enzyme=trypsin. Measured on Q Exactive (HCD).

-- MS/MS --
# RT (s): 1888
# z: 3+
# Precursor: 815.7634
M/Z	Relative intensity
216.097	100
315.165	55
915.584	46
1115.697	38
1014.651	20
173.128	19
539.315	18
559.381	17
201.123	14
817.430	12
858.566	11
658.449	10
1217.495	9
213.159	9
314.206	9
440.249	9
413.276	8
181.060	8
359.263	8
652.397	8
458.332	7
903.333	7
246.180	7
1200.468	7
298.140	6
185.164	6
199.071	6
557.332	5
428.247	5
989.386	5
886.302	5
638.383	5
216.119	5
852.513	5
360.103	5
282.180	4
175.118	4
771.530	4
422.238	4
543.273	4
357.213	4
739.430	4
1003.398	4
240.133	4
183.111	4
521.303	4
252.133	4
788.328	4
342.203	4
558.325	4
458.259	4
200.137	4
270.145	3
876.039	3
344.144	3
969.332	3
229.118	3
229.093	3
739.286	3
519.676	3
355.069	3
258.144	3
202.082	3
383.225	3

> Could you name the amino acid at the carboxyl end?
Lysine (K).

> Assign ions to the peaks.
- 246.180: y2 +VK
- 359.263: y3 +L
- 458.332: y4 +V
- 559.381: y5 +T
- 658.449: y6 +V
- 771.530: y7 +L
- 858.566: y8 +S
- 915.584: y9 +G
- 1014.651: y10 +V
- 1115.697: y11 +T
- 216.097: b2 +SQ
- 315.165: b3 +V
- 428.247: b4 +L
- 543.273: b5 +D
- 1217.495: b11
- 199.071: b2-NH3
- 298.140: b3-NH3
- 1200.468: b11-NH3
- 173.128: int. TV-CO
- 183.111: int. TV-H2O
- 185.164: int. VL-CO
- 201.123: int. TV
- 202.082: int. SN
- 213.159: int. VL
- 229.093: int. NN
- 229.118: int. LD
- 240.133: int. TVG-H2O
- 258.144: int. TVG
- 314.206: int. ITV
- 344.144: int. LDD
- 357.213: int. VGSL
- 360.103: int. DDE
- 413.276: int. LVTV

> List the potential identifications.
SQVLDDEDSNNITVGSLVTVLVK
Confidence: 0.99

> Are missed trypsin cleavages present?
Count: 0.